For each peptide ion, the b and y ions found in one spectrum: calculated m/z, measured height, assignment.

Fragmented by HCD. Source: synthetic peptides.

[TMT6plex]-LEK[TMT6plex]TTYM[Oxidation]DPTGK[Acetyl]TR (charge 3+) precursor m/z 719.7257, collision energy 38
175.119:0.20 "y1"
276.167:0.02 "y2"
343.254:0.07 "b1"
351.201:0.02 "y6++"
415.281:0.06 "b3++"
446.272:0.01 "y3"
465.805:0.06 "b4++"
472.297:0.08 "b2"
503.294:0.07 "y4"
516.329:0.14 "b5++"
597.860:0.11 "b6++"
604.341:0.02 "y5"
671.378:0.02 "b7++"
701.394:1.00 "y6"
728.892:0.10 "b8++"
816.421:0.03 "y7"

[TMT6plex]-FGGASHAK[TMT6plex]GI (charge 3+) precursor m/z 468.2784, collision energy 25
377.742:0.44 "y5++"
393.708:1.00 "b6++"
421.258:0.12 "y6++"
429.227:0.50 "b7++"
491.282:0.06 "b3"
513.798:0.06 "y9++"
546.381:0.81 "y3"
562.319:0.25 "b4"
617.418:1.00 "y4"
649.351:0.75 "b5"

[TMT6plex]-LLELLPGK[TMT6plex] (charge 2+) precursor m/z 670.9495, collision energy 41
343.254:0.43 "b1"
376.276:0.18 "y1"
433.297:0.08 "y2"
456.338:0.21 "b2"
530.350:1.00 "y3"
585.381:0.62 "b3"
643.434:0.15 "y4"
698.465:0.38 "b4"
756.518:0.05 "y5"
811.549:0.16 "b5"
885.561:0.04 "y6"
998.645:0.03 "y7"